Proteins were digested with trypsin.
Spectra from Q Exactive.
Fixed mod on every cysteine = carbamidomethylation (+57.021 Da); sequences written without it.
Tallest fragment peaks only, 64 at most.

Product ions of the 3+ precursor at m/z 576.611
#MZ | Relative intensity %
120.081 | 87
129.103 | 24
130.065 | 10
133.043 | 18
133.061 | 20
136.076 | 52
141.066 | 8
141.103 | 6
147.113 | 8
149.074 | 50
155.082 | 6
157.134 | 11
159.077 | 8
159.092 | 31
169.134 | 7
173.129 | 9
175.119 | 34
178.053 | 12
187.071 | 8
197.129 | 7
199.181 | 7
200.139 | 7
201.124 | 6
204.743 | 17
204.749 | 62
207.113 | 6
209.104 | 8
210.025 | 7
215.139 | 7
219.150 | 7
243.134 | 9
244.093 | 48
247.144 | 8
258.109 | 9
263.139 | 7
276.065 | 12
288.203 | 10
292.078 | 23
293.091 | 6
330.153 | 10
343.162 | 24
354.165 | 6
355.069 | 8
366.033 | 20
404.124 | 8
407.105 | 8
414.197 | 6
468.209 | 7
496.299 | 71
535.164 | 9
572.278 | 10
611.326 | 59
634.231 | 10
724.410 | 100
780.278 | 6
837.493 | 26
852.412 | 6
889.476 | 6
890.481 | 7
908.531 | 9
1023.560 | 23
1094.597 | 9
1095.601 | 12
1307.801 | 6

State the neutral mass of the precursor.
Taking the proton mass 1.00728 off the m/z and then multiplying by 3 gives 1726.811 Da.

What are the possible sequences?
MCDQVADAILDAHLR
How sure: 0.99
Other candidates: none

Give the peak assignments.
175.119 [y1] | 288.203 [y2] | 496.299 [y4] | 611.326 [y5] | 724.410 [y6] | 837.493 [y7] | 908.531 [y8] | 1023.560 [y9] | 1094.597 [y10] | 292.078 [b2] | 407.105 [b3] | 535.164 [b4] | 634.231 [b5] | 258.109 [internal-ADA] | 343.162 [internal-DQV] | 404.124 [internal-CDQ] | 414.197 [internal-DQVA] | 133.043 [immonium C(cam)]

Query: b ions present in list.
b2, b3, b4 and b5.

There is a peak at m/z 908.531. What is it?
The peak at m/z 908.531 is y8: the last 8 residues (AILDAHLR), charge 1+.

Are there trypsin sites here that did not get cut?
Missed sites: 0.